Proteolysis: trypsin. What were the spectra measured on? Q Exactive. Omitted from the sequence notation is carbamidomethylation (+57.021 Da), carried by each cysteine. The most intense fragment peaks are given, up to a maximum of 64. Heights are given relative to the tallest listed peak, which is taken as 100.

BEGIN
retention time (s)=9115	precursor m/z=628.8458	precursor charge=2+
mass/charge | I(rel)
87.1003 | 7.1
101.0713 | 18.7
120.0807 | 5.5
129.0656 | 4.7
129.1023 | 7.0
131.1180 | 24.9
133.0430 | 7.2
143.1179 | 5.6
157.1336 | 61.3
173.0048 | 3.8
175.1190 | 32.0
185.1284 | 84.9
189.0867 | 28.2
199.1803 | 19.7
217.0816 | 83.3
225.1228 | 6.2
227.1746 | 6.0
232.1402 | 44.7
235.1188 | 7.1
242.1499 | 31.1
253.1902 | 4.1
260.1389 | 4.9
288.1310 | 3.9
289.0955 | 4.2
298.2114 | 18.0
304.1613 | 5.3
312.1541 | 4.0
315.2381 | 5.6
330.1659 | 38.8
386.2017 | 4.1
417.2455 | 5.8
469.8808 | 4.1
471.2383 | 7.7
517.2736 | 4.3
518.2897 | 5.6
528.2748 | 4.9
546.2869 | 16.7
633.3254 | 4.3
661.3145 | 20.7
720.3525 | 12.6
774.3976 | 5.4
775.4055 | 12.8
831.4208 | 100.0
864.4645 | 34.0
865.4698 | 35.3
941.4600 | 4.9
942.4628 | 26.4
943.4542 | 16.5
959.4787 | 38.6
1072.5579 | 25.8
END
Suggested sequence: ALLQGLDELER
Conf.: 50%
Runners-up: ALIQGLDELER (confidence 50%)
Measured neutral mass: 1255.677 Da
Peak identities, assuming the first:
831.4208  y7
185.1284  b2
157.1336  a2
959.4787  y8
175.1190  y1
242.1499  LQ internal
1072.5579  y9
661.3145  y5
199.1803  LL-CO internal
101.0713  immonium Q
298.2114  b3
546.2869  y4
471.2383  y8-H2O 2+
227.1746  LL internal
417.2455  y3
774.3976  y6
304.1613  y2
941.4600  y8-H2O
528.2748  y4-H2O